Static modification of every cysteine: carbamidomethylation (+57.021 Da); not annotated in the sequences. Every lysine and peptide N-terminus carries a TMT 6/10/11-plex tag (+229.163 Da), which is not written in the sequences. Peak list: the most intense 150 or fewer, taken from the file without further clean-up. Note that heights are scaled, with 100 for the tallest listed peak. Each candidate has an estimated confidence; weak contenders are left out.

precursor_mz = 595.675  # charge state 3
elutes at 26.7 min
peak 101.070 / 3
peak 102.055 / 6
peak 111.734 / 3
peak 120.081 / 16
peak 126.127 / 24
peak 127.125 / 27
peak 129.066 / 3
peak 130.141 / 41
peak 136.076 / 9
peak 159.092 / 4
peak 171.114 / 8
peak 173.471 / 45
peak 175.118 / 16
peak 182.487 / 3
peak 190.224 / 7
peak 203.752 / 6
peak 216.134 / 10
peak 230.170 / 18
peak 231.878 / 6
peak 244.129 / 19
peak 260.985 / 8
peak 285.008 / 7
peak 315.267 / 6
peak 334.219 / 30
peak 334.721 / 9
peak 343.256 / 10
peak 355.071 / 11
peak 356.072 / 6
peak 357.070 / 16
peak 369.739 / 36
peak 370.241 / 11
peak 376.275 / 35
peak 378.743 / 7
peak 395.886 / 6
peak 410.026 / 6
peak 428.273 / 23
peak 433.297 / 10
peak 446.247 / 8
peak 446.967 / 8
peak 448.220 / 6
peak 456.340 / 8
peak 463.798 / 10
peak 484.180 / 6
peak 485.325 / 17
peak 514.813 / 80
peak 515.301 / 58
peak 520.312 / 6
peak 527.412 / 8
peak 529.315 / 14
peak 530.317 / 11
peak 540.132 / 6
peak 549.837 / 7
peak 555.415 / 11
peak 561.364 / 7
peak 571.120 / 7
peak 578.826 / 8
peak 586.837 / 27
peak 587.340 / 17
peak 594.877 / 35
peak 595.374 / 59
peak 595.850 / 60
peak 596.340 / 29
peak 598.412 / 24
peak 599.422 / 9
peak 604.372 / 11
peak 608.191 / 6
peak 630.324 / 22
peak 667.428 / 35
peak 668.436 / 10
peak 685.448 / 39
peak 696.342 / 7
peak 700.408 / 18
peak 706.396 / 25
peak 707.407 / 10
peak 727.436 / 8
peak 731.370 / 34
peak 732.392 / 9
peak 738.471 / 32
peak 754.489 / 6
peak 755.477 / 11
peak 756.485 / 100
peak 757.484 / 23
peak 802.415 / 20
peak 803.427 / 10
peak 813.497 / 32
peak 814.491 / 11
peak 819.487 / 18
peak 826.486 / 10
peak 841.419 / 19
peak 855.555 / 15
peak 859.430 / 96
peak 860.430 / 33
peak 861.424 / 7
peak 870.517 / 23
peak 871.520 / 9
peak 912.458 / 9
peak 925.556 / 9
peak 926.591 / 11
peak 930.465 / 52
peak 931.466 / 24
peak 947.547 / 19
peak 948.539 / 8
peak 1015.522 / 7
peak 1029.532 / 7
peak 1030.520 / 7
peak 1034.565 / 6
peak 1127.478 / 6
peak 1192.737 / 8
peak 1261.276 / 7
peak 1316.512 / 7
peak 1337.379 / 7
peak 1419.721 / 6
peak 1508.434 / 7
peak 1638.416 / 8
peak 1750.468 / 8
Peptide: LAAISAVAGATDSPGVR
Match probability: 99%
Modifications: only the fixed ones | Chemical formula: C74[13C]4H134N21[15N]O25 | Theoretical neutral mass: 1783.9995 Da | Share of listed intensity explained: 42% | Backbone bonds with an ion: 12 of 16 | Protein match: EF-hand domain-containing protein (CHLRE_03g197500v5, A0A2K3DYQ5) | Taxon: Chlamydomonas reinhardtii | Order not fixed by the main ion series: S13-V16
Assigned peaks:
- 756.49: b_6
- 859.43: y_9
- 515.30: y_5
- 930.47: y_10
- 130.14: reporter ion
- 685.45: b_5
- 667.43: b_5-H2O
- 731.37: y_7
- 860.43: y_9 iso1
- 738.47: b_6-H2O
- 127.13: reporter ion
- 598.41: b_4
- 126.13: reporter ion
- 931.47: y_10 iso1
- 757.48: b_6 iso1
- 630.32: y_6
- 802.42: y_8
- 841.42: y_9-H2O
- 230.17: cleaved tag
- 485.33: b_3
- 175.12: y_1
- 855.56: b_7
- 926.59: b_8
- 668.44: b_5-H2O iso1
- 343.26: b_1
- 912.46: y_10-H2O
- 171.11: internal AV
- 1029.53: y_11
- 101.07: internal AG-CO
- 129.07: internal AG

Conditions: Taxon: Chlamydomonas reinhardtii. Experimental condition: material: extracellular vesicles from culture medium. The proteins underwent trypsin digestion. Mass spectrometer Orbitrap Fusion, fragmentation HCD.